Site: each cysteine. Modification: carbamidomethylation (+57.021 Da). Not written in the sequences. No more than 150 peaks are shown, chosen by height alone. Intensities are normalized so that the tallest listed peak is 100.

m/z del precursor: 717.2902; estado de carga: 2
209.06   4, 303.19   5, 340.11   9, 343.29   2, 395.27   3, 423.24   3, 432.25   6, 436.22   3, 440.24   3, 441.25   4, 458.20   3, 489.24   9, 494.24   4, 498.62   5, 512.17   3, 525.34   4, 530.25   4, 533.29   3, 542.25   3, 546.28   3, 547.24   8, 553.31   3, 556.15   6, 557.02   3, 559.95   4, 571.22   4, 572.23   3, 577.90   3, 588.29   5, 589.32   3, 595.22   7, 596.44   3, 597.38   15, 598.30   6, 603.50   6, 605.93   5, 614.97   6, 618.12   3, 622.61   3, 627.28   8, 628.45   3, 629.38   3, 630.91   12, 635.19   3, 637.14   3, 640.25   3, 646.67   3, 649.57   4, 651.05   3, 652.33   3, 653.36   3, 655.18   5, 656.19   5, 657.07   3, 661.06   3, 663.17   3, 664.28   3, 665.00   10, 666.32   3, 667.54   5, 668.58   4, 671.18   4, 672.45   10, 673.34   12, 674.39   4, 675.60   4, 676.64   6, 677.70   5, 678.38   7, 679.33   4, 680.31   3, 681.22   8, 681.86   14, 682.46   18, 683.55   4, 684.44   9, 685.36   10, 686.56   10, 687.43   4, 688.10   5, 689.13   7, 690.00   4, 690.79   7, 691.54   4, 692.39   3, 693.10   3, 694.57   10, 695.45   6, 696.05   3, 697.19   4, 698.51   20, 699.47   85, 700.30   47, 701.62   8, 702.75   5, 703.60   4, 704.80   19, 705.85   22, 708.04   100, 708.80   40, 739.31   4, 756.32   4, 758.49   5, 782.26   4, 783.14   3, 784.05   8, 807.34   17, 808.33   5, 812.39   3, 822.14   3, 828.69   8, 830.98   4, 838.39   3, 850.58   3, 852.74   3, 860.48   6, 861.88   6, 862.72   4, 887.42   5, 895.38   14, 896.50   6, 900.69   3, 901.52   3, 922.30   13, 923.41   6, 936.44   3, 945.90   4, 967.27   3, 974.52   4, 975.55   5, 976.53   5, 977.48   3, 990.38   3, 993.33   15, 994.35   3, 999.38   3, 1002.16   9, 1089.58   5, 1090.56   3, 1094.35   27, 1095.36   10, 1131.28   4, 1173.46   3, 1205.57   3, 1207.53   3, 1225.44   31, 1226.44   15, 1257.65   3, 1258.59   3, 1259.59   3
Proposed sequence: AHMTADEMDEQR [0.99]
Elemental formula: C55H88N18O23S2 | Matched intensity: 28% | Precursor neutral mass: 1432.566 Da | Residues whose order the peaks leave open: Q11-R12
Assignments: precursor-H2O++ = 708.04 | y10 = 1225.44 | y9 = 1094.35 | y6 = 807.34 | y10 iso1 = 1226.44 | y8 = 993.33 | y11++ = 681.86 | y7 = 922.30 | y9 iso1 = 1095.36 | b3 = 340.11 | b6 = 627.28 | y4 = 547.24 | y3 = 432.25 | y7 iso1 = 923.41 | y2 = 303.19 | y6 iso1 = 808.33 | b5-H2O = 494.24 | b2 = 209.06 | b10 = 1131.28 | b7 = 756.32 | b6 iso1 = 628.45 | b5 = 512.17 | y8 iso1 = 994.35

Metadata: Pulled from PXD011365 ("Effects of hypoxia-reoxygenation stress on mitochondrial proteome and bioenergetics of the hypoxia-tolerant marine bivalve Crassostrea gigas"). Derived from Magallana gigas. Sample conditions: material: gill mitochondria; extract: phosphoprotein-enriched mitochondrial proteins. Digestion protease: trypsin. The fragment scans are low resolution (about ±0.5 m/z).